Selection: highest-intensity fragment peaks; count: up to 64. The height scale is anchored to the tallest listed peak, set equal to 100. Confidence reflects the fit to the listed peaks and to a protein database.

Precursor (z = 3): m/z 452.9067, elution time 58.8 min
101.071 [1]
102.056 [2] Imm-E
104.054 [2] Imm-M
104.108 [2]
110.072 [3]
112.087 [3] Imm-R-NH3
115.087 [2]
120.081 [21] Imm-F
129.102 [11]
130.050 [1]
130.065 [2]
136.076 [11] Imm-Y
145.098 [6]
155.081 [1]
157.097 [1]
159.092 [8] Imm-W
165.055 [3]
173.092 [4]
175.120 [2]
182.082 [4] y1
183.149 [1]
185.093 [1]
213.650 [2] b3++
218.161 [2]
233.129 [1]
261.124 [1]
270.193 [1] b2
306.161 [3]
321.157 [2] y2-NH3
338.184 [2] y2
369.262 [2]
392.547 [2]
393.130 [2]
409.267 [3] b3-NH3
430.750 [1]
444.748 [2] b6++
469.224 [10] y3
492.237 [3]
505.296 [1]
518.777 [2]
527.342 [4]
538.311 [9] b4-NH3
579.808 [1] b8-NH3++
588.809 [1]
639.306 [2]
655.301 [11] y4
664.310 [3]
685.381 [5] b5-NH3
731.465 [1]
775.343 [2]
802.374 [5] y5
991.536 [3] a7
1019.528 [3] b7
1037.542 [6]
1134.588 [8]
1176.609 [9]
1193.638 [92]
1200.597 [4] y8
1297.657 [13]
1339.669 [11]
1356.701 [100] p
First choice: RLREFWMRY [near certain]
Molecular formula: C63H93N19O13S
Error: +4.5 ppm
Bond coverage: 8 of 8
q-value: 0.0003
Protein match: Nardilysin (NRDC, O43847)
Protein's organism: Homo sapiens
Order taken from the database: none

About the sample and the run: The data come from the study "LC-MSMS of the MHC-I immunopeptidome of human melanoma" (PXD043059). Source species: Homo sapiens. Sample conditions: extract: MHC class I immunoprecipitated peptides. The peptides went into the measurement without being digested by a protease. The mass spectrometer used for acquisition was orbitrap.